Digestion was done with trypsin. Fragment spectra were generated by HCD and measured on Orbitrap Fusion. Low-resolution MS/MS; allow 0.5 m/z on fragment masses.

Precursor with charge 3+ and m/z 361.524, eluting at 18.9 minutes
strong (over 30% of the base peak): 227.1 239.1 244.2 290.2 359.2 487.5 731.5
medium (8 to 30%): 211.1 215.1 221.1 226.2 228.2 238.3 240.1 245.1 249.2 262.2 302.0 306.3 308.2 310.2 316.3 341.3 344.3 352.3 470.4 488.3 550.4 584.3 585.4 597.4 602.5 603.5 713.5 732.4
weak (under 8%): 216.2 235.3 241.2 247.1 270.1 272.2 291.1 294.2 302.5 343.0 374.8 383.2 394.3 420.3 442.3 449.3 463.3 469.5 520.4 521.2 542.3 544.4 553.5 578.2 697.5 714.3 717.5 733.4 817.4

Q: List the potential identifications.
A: HTLEDSRPK
Estimated confidence: 99%
Next best: nothing close

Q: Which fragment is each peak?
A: {"a2": 211.1, "b2-H2O": 221.1, "y2-H2O": 226.2, "b2": 239.1, "y2": 244.2, "y5++": 302.0, "y8+++": 316.3, "b3": 352.3, "b7++": 420.3, "b4-H2O": 463.3, "y4": 487.5, "y4 13C": 488.3, "y5": 602.5, "y6": 731.5, "y6 13C": 732.4}

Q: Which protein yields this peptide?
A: SIT4 phosphatase-associated family protein (At1g30470, F4I6B2), residues 244 to 252 (not unique: other genes encoding it, 1).

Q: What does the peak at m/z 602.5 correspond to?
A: m/z 602.5 is identified as y5, representing the last 5 residues (DSRPK), charge 1+.

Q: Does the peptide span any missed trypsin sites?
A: None present.

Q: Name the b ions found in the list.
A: b2, b3 and b7.